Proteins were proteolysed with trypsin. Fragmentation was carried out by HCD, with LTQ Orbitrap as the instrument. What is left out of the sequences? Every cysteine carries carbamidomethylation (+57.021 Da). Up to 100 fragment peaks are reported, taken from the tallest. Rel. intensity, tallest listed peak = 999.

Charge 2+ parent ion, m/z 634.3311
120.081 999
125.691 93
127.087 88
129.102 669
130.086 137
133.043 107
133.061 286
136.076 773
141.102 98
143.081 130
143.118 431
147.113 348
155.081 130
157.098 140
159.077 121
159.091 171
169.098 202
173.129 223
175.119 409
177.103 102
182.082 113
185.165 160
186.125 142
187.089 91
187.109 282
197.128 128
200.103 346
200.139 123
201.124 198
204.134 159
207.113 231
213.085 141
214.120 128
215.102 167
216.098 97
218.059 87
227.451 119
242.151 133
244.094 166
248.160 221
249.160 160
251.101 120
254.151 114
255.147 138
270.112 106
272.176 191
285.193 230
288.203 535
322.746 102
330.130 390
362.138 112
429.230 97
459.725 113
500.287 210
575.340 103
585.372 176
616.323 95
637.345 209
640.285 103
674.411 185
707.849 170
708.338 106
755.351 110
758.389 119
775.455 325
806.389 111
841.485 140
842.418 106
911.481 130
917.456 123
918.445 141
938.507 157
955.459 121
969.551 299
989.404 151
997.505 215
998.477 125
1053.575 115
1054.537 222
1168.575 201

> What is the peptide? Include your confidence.
1) VDDYTVDLVTK (99%)

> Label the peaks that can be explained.
y_1-H2O	129.10
y_1-NH3	130.09
immonium Y	136.08
y_1	147.11
a_2	187.11
b_2	215.10
y_2	248.16
b_3	330.13
y_5	575.34
y_6	674.41
y_7	775.46
y_8	938.51
y_10	1168.58

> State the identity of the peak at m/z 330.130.
That peak, m/z 330.130, is b_3: the first 3 residues (VDD), charge 1+.

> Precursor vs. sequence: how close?
m/z (calc) = 634.3245; error = +10.5 ppm.